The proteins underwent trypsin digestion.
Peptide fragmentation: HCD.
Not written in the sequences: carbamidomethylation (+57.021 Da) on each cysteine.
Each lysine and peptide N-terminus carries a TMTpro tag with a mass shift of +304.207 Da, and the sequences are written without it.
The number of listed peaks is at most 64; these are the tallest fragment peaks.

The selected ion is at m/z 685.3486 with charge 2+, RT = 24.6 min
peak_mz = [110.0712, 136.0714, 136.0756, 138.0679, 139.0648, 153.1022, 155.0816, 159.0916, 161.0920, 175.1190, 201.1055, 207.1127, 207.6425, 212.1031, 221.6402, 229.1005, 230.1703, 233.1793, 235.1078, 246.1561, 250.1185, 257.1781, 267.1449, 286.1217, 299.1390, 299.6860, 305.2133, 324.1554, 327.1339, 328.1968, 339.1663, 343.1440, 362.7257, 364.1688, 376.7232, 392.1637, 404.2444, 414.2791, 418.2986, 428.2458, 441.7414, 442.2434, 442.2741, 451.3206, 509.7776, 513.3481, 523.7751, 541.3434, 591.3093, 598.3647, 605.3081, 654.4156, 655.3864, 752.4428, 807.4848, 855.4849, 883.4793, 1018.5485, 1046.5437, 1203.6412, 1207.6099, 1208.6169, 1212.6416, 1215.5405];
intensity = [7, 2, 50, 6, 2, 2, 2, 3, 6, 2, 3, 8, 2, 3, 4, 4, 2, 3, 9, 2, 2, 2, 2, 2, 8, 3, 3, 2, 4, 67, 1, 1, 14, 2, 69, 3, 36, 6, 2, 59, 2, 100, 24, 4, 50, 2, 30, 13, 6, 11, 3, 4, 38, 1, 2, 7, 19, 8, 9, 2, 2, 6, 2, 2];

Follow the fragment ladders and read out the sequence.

In neutral form, the 2+ precursor at m/z 685.3486 has a mass of 1368.683 Da.

b-ion ladder, read starting at the N-terminus, from a single proton (1.007):
b1 442.2741: +441.2668 = H with the terminal +304.21
b2 541.3434: +99.0693 = V
b3 598.3647: +57.0213 = G
b4 655.3864: +57.0217 = G
b5 752.4428: +97.0564 = P
b6 883.4793: +131.0365 = M
b7 1046.5437: +163.0644 = Y
From the last b ion to the whole peptide (MH+, less water): 305.14 = an unassigned stretch

What the steps support is HVGGPMY<gap 305.14>; they leave the rest open.

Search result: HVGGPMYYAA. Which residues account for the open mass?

YAA weighs 305.138, for the gap of 305.14.
Whole peptide: calculated 1368.682 Da, measured 1368.683.

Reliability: 0.99
Labelled peaks: y2 at 161.0920, y3 at 324.1554, b1 at 442.2741, b2 at 541.3434, b3 at 598.3647, b4 at 655.3864, b5 at 752.4428, b5²⁺ at 376.7232, b6 at 883.4793, b6²⁺ at 442.2434, b7 at 1046.5437, b7²⁺ at 523.7751, b8²⁺ at 605.3081, a1 at 414.2791, a2 at 513.3481, a6 at 855.4849, a7 at 1018.5485, internal GP at 155.0816, internal PM-CO at 201.1055, internal YA-CO at 207.1127, internal GGP at 212.1031, internal PM at 229.1005, internal YA at 235.1078, internal GPM at 286.1217, internal YY-CO at 299.1390, internal YY at 327.1339, internal GGPM at 343.1440, internal PMY at 392.1637, imm(H) at 110.0712, imm(Y) at 136.0756, tag ion at 305.2133